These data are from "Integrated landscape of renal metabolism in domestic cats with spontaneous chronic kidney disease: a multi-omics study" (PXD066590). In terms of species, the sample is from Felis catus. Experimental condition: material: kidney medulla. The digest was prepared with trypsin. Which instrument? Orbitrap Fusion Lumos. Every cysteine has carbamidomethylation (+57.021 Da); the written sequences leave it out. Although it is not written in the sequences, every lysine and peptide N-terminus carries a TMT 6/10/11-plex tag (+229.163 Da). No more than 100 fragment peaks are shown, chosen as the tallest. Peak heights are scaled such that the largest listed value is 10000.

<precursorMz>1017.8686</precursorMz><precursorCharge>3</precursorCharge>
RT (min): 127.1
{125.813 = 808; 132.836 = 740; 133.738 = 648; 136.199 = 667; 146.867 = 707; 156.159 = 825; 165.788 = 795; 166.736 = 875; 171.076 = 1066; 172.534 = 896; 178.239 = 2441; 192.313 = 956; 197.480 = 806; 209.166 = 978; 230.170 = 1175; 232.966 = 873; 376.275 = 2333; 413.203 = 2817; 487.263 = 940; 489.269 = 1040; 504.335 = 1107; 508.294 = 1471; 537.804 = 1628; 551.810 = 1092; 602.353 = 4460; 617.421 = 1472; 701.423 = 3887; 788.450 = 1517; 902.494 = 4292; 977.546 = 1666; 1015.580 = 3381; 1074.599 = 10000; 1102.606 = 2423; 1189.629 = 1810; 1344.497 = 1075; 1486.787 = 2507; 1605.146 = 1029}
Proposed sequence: CVLVSNLSSTSSTPSLDPGSSELQK [confident, 99%]
Modifications: only the fixed ones; Calculated monoisotopic mass: 3050.5847 Da; Precursor mass error: -0.3 ppm; Cleavages seen: 13 of 24; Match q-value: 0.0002; Source protein: Fatty acid synthase (FASN, A0ABI7YDG3); Residues: 1626-1650; Species: Felis catus; Measured neutral mass: 3050.584 Da; Order not fixed by the main ion series: C1-V2, S9-T13, P14-D17, G19-E22
Ion assignments:
1074.599 y8
602.353 b3
902.494 b6
701.423 b4
1015.580 b7
413.203 PSLD internal
1486.787 y12
1102.606 b8
376.275 y1
977.546 y7
537.804 y8 2+
788.450 b5
617.421 y3
230.170 whole tag
504.335 y2
489.269 b2